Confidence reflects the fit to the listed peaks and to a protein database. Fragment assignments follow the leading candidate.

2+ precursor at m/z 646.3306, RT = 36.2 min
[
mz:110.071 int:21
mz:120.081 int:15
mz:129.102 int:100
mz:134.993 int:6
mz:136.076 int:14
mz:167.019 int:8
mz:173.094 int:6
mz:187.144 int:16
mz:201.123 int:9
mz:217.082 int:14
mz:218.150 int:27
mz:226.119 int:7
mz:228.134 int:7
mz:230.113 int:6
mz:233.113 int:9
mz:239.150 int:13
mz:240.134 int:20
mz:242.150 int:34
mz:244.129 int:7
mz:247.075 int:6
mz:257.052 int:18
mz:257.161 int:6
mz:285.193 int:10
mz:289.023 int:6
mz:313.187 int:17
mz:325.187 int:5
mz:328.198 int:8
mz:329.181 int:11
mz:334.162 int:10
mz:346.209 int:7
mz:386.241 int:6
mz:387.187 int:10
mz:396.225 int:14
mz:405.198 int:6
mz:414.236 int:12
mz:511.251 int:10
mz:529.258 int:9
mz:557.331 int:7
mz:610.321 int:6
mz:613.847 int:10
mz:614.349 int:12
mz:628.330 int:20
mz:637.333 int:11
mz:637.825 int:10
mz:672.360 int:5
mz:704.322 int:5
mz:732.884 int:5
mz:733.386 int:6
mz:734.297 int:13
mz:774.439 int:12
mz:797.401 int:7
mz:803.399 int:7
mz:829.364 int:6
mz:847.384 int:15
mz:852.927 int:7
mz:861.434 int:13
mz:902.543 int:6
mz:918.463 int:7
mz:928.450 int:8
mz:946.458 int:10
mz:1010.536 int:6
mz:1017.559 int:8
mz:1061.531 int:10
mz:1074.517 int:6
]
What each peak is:
y2	218.150
y3	346.209
y7	774.439
y8	902.543
y9	1017.559
b6	734.297
b7	847.384
b8	946.458
b9	1074.517
y2-17	201.123
y3-18	328.198
y3-17	329.181
b8-18	928.450
a8	918.463
precursor-18^2	637.333
precursor-17^2	637.825
Assignment: [Acetyl]-TMDKSELVQKA (99%)
Calculated monoisotopic mass: 1290.6490 Da; Mass error: -1.8 ppm; Matched intensity: 22%; From protein: 14-3-3 protein beta/alpha (YWHAB, P31946); Location: 2-12; Observed mass: 1290.647 Da

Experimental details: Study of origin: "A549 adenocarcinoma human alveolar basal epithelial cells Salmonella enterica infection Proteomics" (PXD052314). Organisms in this study: Escherichia coli and Homo sapiens. Recorded for this sample: strain: A549; material: cells. Measurement was carried out with no protease digestion. Fragment spectra were generated by HCD and measured on Orbitrap Exploris 480.